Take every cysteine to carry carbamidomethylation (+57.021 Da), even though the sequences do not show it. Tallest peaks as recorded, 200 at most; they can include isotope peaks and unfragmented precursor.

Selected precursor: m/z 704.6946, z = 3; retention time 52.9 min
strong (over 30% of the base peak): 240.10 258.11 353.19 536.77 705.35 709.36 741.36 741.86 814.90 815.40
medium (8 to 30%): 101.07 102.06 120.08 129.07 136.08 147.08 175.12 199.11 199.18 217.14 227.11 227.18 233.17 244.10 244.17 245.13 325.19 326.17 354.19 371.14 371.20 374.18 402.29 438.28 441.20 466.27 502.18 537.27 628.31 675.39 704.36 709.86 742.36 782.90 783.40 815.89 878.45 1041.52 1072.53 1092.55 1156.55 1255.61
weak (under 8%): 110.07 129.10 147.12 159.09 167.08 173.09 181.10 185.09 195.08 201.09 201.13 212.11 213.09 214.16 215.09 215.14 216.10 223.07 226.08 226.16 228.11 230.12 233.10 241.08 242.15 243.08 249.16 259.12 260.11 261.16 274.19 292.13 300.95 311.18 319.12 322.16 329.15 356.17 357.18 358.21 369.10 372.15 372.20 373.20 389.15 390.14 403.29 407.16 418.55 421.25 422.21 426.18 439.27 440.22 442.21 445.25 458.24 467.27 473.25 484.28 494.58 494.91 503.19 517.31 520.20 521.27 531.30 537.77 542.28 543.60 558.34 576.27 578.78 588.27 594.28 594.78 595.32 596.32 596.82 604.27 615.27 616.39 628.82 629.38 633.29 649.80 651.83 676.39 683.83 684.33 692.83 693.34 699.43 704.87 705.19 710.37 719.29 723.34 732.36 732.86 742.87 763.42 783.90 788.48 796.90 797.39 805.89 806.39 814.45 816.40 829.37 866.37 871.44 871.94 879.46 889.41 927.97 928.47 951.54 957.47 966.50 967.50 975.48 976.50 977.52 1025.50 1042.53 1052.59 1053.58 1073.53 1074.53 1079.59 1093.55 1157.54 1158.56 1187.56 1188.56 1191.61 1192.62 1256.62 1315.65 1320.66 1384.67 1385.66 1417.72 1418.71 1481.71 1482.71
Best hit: EQLIFPEVDYDM[+15.9949]VDKVR (confidence 99%)
Chemical formula: C94H146N22O31S
Monoisotopic mass: 2111.0245 Da
Precursor error: +17.7 ppm
Cleavages seen: 15 of 16
Organism: Carnobacterium divergens
Measured neutral mass: 2111.062 Da
Fragment assignments: 101.07 -> Q immonium, 102.06 -> a1, 120.08 -> F immonium, 136.08 -> Y immonium, 175.12 -> y1, 199.11 -> PE-CO internal, 199.18 -> LI-CO internal, 214.16 -> QL-CO internal, 217.14 -> FP-CO internal, 227.11 -> PE internal, 227.18 -> LI internal, 228.11 -> PE internal isotope, 230.12 -> a2, 233.17 -> IF-CO internal, 240.10 -> b2-H2O, 241.08 -> b2-NH3, 242.15 -> QL internal, 245.13 -> FP internal, 258.11 -> b2, 259.12 -> b2 isotope, 261.16 -> IF internal, 274.19 -> y2, 326.17 -> PEV internal, 353.19 -> b3-H2O, 354.19 -> b3-H2O isotope, 356.17 -> FPE-H2O internal, 358.21 -> IFP internal, 371.20 -> b3, 372.20 -> b3 isotope, 374.18 -> FPE internal, 402.29 -> y3, 403.29 -> y3 isotope, 441.20 -> PEVD internal, 442.21 -> PEVD internal isotope, 466.27 -> b4-H2O, 467.27 -> b4-H2O isotope, 473.25 -> FPEV internal, 484.28 -> b4, 517.31 -> y4, 578.78 -> y9++, 604.27 -> PEVDY internal, 616.39 -> y5, 628.31 -> y10++, 628.82 -> y10++ isotope, 683.83 -> y11-H2O++, 684.33 -> y11-H2O++ isotope, 692.83 -> y11++, 693.34 -> y11++ isotope, 699.43 -> y6-CH4SO, 709.36 -> y12-CH4SO++, 709.86 -> y12-CH4SO++ isotope, 710.37 -> y12-CH4SO++ 2nd isotope, 719.29 -> PEVDYD internal, 732.36 -> y12-H2O++, 732.86 -> y12-H2O++ isotope, 741.36 -> y12++, 741.86 -> y12++ isotope, 742.36 -> y12++ 2nd isotope, 742.87 -> y12++ 3rd isotope, 763.42 -> y6, 782.90 -> y13-CH4SO++, 783.40 -> y13-CH4SO++ isotope, 783.90 -> y13-CH4SO++ 2nd isotope, 805.89 -> y13-H2O++, 806.39 -> y13-H2O++ isotope, 814.45 -> y7-CH4SO, 814.90 -> y13++, 815.40 -> y13++ isotope, 815.89 -> y13++ 2nd isotope, 816.40 -> y13++ 3rd isotope, 871.44 -> y14++, 871.94 -> y14++ isotope, 878.45 -> y7, 879.46 -> y7 isotope, 927.97 -> y15++, 928.47 -> y15++ isotope, 977.52 -> y8-CH4SO, 1041.52 -> y8, 1042.53 -> y8 isotope, 1156.55 -> y9, 1157.54 -> y9 isotope, 1158.56 -> y9 2nd isotope, 1255.61 -> y10, 1256.62 -> y10 isotope, 1320.66 -> y11-CH4SO, 1384.67 -> y11, 1385.66 -> y11 isotope, 1417.72 -> y12-CH4SO, 1481.71 -> y12, 1482.71 -> y12 isotope
Further peaks fit a co-eluting peptide: ENITYIPNFVAK, charge 2, m/z 704.89; its peaks: 147.12 -> y1, 244.10 -> b2, 357.18 -> b3, 675.39 -> y6, 788.48 -> y7, 951.54 -> y8, 1052.59 -> y9, 1092.55 -> b9, 1191.61 -> b10

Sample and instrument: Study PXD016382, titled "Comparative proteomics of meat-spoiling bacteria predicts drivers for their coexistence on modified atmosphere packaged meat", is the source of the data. Experimental condition: material: bacterial cells; medium: meat simulation medium; time: exponential growth phase. The proteins had been digested by trypsin. The instrument was Q Exactive HF-X, and the fragmentation method was HCD.